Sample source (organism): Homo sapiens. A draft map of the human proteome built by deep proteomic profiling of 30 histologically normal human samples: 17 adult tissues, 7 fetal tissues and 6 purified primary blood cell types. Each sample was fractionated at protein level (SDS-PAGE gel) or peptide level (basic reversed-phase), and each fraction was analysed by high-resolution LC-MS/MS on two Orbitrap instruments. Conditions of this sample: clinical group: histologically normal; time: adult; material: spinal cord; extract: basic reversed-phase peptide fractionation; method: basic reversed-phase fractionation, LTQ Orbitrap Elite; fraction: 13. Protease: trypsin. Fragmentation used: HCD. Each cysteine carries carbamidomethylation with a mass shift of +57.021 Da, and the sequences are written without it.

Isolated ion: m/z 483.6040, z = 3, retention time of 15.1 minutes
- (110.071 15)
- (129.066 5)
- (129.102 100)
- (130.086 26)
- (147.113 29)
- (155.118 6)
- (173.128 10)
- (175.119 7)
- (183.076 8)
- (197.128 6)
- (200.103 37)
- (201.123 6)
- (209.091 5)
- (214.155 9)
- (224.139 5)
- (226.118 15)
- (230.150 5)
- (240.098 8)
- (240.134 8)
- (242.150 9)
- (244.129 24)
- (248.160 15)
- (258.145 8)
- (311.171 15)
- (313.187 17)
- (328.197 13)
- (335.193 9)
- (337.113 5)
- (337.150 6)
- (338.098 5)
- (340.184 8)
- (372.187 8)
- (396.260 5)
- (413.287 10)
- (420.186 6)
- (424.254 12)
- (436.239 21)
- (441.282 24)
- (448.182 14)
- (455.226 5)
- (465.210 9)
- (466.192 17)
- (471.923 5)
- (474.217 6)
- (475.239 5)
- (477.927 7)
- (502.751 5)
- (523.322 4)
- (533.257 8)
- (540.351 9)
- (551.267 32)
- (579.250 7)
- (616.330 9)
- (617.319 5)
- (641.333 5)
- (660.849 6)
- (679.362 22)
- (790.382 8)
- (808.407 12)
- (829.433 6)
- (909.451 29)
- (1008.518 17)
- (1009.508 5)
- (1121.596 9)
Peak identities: 129.102 y1-18, 200.103 internal AQ, 551.267 y5, 909.451 y8, 147.113 y1, 130.086 y1-17, 441.282 b4, 244.129 internal KN(deam), 679.362 y6, 436.239 y4, 1008.518 y9, 313.187 internal AQI, 311.171 b3-17, 248.160 y2, 328.197 b3, 424.254 b4-17, 808.407 y7, 413.287 a4, 173.128 internal VT-28, 242.150 internal QI, 616.330 y11-18(2+), 335.193 y3, 214.155 internal QI-28, 540.351 b5, 1121.596 y10, 240.134 internal EK-18, 258.145 internal EK, 340.184 y6(2+), 533.257 y5-18, 477.927 precursor-17(3+), 660.849 y12(2+), 201.123 internal VT, 474.217 internal TEKN(deam), 455.226 y8(2+), 230.150 y2-18, 523.322 b5-17
ID: KAQIVTEKN(deam)TSTK
ID confidence: 99%
Alternative assignments: n/a
Elemental formula: C61H109N17O23
Calculated monoisotopic mass: 1447.7882 Da
Share of listed intensity explained: 74%
Backbone bonds with an ion: 11 of 12
Protein match: Reticulon-4 (RTN4, Q9NQC3)
Precursor neutral mass: 1447.790 Da
Order not fixed by the main ion series: A2-Q3